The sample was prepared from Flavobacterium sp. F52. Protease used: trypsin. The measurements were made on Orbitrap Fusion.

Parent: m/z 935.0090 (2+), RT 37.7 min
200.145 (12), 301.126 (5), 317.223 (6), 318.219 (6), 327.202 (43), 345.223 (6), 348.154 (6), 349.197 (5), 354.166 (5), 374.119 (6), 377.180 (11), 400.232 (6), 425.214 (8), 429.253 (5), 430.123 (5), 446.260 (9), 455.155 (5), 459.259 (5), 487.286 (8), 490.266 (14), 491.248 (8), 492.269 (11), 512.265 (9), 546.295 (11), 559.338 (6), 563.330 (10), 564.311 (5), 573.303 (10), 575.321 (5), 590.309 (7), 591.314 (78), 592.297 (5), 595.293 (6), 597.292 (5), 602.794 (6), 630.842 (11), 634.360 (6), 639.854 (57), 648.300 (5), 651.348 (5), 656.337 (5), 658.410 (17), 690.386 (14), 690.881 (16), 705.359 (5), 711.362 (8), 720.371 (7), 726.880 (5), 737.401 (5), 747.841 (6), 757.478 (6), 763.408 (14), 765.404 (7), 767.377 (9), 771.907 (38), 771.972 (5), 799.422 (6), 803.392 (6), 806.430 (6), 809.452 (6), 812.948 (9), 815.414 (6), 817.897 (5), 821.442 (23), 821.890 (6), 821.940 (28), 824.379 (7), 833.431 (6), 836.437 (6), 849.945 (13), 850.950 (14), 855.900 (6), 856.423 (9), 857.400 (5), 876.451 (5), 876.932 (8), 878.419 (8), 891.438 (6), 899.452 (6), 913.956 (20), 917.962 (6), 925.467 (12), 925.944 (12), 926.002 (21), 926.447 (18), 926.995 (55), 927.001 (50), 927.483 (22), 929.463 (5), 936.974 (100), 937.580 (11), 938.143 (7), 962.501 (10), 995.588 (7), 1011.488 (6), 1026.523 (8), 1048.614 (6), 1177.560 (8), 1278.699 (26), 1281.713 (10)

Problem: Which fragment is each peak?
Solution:
* 317.223 = y3 +LGK
* 446.260 = y4 +E
* 559.338 = y5 +I
* 658.410 = y6 +V
* 757.478 = y7 +V
* 995.588 = y9 +HT
* 1278.699 = y12 +PN(deam)A
* 639.854 = y12^2+
* 690.386 = y13^2+ +T
* 771.907 = y14^2+ +Y
* 821.442 = y15^2+ +V
* 327.202 = b3 +NLV
* 490.266 = b4 +Y
* 591.314 = b5 +T
* 803.392 = b7 +PN(deam)
* 1011.488 = b9 +AH
* 833.431 = b15^2+
* 1048.614 = y10-18
* 630.842 = y12-18^2+
* 763.408 = y14-17^2+
* 573.303 = b5-18
* 856.423 = b8-18
* 857.400 = b8-17
* 597.292 = b11-18^2+
* 926.002 = prec-18^2+
* 690.881 = y13^2+ iso1
* 821.940 = y15^2+ iso1

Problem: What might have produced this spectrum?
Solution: NLVYTPN(deam)AHTVVIELGK - confident, 98%

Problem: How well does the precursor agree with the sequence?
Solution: Using the theoretical m/z of 935.0095, one obtains an error of -0.5 ppm.

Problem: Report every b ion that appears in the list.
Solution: b3, b4, b5, b7, b9 and b15.

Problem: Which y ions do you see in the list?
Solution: y3, y4, y5, y6, y7, y9, y12, y13, y14 and y15.

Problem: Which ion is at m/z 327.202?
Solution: What appears at m/z 327.202 is b3, namely the first 3 residues (NLV), charge 1+.